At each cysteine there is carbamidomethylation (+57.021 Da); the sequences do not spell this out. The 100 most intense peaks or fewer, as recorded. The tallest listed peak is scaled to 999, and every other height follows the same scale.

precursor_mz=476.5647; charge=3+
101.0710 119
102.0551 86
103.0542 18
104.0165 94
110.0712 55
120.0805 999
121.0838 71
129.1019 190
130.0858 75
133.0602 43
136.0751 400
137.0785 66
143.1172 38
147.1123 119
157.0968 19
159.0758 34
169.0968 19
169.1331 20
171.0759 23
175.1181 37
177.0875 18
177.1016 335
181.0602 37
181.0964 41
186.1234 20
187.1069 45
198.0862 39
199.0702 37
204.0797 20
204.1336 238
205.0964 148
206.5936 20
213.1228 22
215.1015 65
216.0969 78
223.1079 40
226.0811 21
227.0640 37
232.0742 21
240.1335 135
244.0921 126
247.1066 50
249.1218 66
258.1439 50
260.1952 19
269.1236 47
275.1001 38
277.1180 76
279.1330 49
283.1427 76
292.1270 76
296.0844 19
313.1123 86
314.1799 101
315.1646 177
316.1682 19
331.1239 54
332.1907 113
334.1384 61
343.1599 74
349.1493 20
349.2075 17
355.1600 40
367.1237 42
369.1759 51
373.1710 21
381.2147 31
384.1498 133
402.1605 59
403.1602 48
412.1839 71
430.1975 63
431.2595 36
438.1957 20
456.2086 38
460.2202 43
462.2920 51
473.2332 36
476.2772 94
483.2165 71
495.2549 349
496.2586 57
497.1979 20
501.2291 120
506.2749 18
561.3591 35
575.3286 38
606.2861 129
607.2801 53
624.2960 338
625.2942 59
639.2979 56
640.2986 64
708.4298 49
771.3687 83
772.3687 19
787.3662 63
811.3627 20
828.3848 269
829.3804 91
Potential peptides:
  VDQSAVGFEYQGK: 99%
Molecular formula: C63H94N16O22
Theoretical neutral mass: 1426.6729 Da
Precursor mass error: -0.4 ppm
Explained intensity: 75%
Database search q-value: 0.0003
Organism: Mus musculus
Identified fragments: 120.0805 imm. F, 136.0751 imm. Y, 495.2549 y4, 624.2960 y5, 177.1016 int. GF-CO, 828.3848 y7, 204.1336 y2, 129.1019 y1-H2O, 315.1646 a3, 205.0964 int. GF, 240.1335 int. SAV-H2O, 606.2861 y5-H2O, 244.0921 int. DQ, 501.2291 b5, 101.0710 imm. Q, 147.1123 y1, 332.1907 y3, 314.1799 y3-H2O, 313.1123 int. DQS-H2O, 102.0551 imm. E, 771.3687 y6, 216.0969 int. QS, 277.1180 int. FE, 292.1270 int. YQ, 130.0858 y1-NH3, 343.1599 b3, 483.2165 b5-H2O, 412.1839 b4-H2O, 121.0838 imm. F M+1, 137.0785 imm. Y M+1, 249.1218 int. FE-CO, 215.1015 b2, 787.3662 b8-NH3, 334.1384 int. GFE, 402.1605 int. DQSA, 625.2942 y5 M+1, 496.2586 y4 M+1, 331.1239 int. DQS, 258.1439 int. SAV, 187.1069 a2, 198.0862 int. QS-H2O, 473.2332 a5, 159.0758 int. SA, 811.3627 y7-NH3, 186.1234 y2-H2O, 497.1979 int. GFEY, 349.1493 int. YQG, 316.1682 a3 M+1, 772.3687 y6 M+1, 157.0968 int. VG

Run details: The sample analysed here came from Mus musculus. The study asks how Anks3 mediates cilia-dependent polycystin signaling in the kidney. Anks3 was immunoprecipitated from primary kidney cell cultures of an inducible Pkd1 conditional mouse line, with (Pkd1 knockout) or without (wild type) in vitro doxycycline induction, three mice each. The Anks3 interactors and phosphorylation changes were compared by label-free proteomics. The sample: strain: Pkd1 flox/flox; Pax8rtTA; TetOCre; material: primary kidney cell culture; extract: anti-Anks3 immunoprecipitate, 75 kDa gel band. Digestion protease: trypsin. The experiment used Q Exactive Plus as its mass spectrometer.